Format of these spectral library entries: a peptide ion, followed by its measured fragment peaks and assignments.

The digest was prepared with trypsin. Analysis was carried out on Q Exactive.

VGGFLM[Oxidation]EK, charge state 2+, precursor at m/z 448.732
m/z 102.055 height 9 ann imm(E)
m/z 110.072 height 13
m/z 112.087 height 3
m/z 120.081 height 91 ann imm(F)
m/z 129.102 height 62 ann a2
m/z 130.087 height 13 ann y1-17
m/z 136.076 height 32
m/z 141.102 height 3
m/z 143.117 height 5
m/z 147.113 height 26 ann y1
m/z 157.097 height 31 ann b2
m/z 167.055 height 3
m/z 173.128 height 7
m/z 175.119 height 15
m/z 177.102 height 15 ann int(GF-28)
m/z 180.101 height 15
m/z 197.129 height 5
m/z 200.139 height 3
m/z 201.124 height 4
m/z 205.097 height 9 ann int(GF)
m/z 207.113 height 10
m/z 214.118 height 5 ann b3
m/z 225.042 height 4
m/z 240.132 height 5
m/z 249.088 height 4 ann int(M[Oxidation]E-28)
m/z 258.145 height 20 ann y2-18
m/z 259.074 height 3 ann int(M[Oxidation]E-18)
m/z 261.127 height 5 ann int(LM[Oxidation])
m/z 261.157 height 3
m/z 262.118 height 34 ann int(GGF)
m/z 276.156 height 20 ann y2
m/z 277.085 height 6 ann int(M[Oxidation]E)
m/z 288.203 height 3
m/z 297.039 height 6
m/z 316.164 height 3
m/z 318.181 height 8 ann int(GFL)
m/z 342.175 height 4 ann y5^2
m/z 345.155 height 7
m/z 347.208 height 6
m/z 359.192 height 38 ann y3-64
m/z 360.030 height 3
m/z 361.025 height 17
m/z 363.025 height 7
m/z 375.202 height 12 ann int(GGFL)
m/z 383.146 height 3
m/z 387.181 height 3
m/z 405.183 height 3 ann y3-18
m/z 423.190 height 35 ann y3
m/z 444.028 height 3
m/z 454.262 height 3
m/z 472.276 height 30 ann y4-64
m/z 536.273 height 19 ann y4
m/z 560.313 height 9
m/z 599.348 height 5
m/z 609.334 height 3
m/z 619.344 height 4 ann y5-64
m/z 676.365 height 19 ann y6-64
m/z 715.374 height 3
m/z 723.047 height 25
m/z 733.390 height 100 ann y7-64
m/z 740.365 height 4 ann y6
m/z 797.383 height 36 ann y7
m/z 823.369 height 4
m/z 917.484 height 4
Certainty: confident

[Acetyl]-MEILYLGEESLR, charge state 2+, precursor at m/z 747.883
m/z 102.055 height 50 ann imm(E)
m/z 116.902 height 8
m/z 120.081 height 12
m/z 129.102 height 10
m/z 130.471 height 7
m/z 136.076 height 9 ann imm(Y)
m/z 146.064 height 29 ann a1
m/z 147.114 height 9
m/z 171.157 height 7
m/z 173.130 height 8
m/z 174.059 height 67 ann b1
m/z 175.119 height 17 ann y1
m/z 214.464 height 8
m/z 215.140 height 8 ann int(EI-28)
m/z 216.807 height 8
m/z 243.134 height 10 ann int(EI)
m/z 261.623 height 8
m/z 303.102 height 100 ann b2
m/z 321.220 height 8
m/z 375.236 height 17 ann y3
m/z 388.190 height 11 ann a3
m/z 416.188 height 85 ann b3
m/z 442.798 height 13
m/z 442.850 height 10
m/z 504.267 height 12
m/z 577.211 height 9
m/z 639.512 height 12
m/z 647.944 height 10
m/z 690.346 height 72 ann y6
m/z 803.428 height 46 ann y7
m/z 966.485 height 90 ann y8
m/z 1079.580 height 29 ann y9
m/z 1225.805 height 14
Certainty: confident

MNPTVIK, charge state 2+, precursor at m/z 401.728
m/z 104.053 height 64 ann imm(M)
m/z 112.087 height 5
m/z 116.071 height 3
m/z 117.037 height 8
m/z 120.081 height 5
m/z 125.071 height 8
m/z 129.102 height 19 ann y1-18
m/z 130.087 height 16 ann y1-17
m/z 136.076 height 5
m/z 141.102 height 20
m/z 147.113 height 26 ann y1
m/z 153.066 height 3
m/z 155.118 height 25
m/z 156.047 height 3
m/z 157.134 height 9
m/z 158.092 height 10
m/z 159.058 height 4
m/z 159.077 height 4
m/z 173.075 height 3
m/z 175.119 height 14
m/z 181.097 height 34
m/z 183.113 height 22
m/z 185.128 height 5
m/z 185.165 height 4
m/z 197.129 height 3
m/z 198.087 height 5
m/z 199.108 height 19
m/z 200.140 height 100
m/z 201.070 height 35
m/z 201.123 height 7
m/z 211.108 height 6
m/z 215.114 height 11
m/z 218.095 height 3 ann a2
m/z 228.134 height 22
m/z 229.064 height 14 ann b2-17
m/z 232.141 height 4
m/z 240.134 height 5
m/z 246.091 height 8 ann b2
m/z 260.197 height 20 ann y2
m/z 279.186 height 4 ann y5^2
m/z 280.166 height 34
m/z 282.145 height 4
m/z 295.139 height 9
m/z 298.177 height 29
m/z 299.173 height 5
m/z 316.161 height 4
m/z 333.188 height 4
m/z 341.219 height 9
m/z 355.173 height 5
m/z 359.267 height 7 ann y3
m/z 373.182 height 11
m/z 383.265 height 6
m/z 390.210 height 33
m/z 394.209 height 7
m/z 411.261 height 4
m/z 460.314 height 4 ann y4
m/z 503.294 height 30
m/z 539.290 height 2
m/z 557.370 height 21 ann y5
m/z 574.332 height 94
m/z 593.327 height 2
m/z 637.355 height 24
m/z 690.335 height 3
m/z 697.395 height 13
Certainty: confident